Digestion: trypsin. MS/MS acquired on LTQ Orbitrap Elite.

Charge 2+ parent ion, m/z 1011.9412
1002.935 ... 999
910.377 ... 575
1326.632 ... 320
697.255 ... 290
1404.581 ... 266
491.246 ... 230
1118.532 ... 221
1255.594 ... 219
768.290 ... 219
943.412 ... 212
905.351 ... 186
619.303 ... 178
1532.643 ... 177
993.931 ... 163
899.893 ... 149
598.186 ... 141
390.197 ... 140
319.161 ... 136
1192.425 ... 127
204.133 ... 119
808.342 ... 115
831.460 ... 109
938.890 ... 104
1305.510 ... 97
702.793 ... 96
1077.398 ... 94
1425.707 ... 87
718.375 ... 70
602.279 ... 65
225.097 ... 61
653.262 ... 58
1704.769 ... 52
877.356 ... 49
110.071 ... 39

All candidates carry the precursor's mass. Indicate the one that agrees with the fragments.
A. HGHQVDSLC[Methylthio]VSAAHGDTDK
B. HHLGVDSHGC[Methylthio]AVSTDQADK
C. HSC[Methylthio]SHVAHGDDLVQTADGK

C, that is, HSC[Methylthio]SHVAHGDDLVQTADGK. Per candidate, the matched b and y ions number 2 for A, 2 for B and 27 for C.

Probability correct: 0.99
Ion assignments: 110.071 imm. H; 204.133 y2; 225.097 b2; 319.161 y3; 390.197 y4; 491.246 y5; 598.186 b5; 602.279 y6-NH3; 619.303 y6; 653.262 b12 2+; 697.255 b6; 702.793 b13 2+; 718.375 y7; 768.290 b7; 808.342 b15-H2O 2+; 831.460 y8; 877.356 a8; 899.893 y17 2+; 905.351 b8; 910.377 b17 2+; 938.890 b18 2+; 943.412 y18 2+; 1002.935 precursor-H2O 2+; 1077.398 b10; 1118.532 y11; 1192.425 b11; 1255.594 y12; 1305.510 b12; 1326.632 y13; 1404.581 b13; 1425.707 y14; 1532.643 b14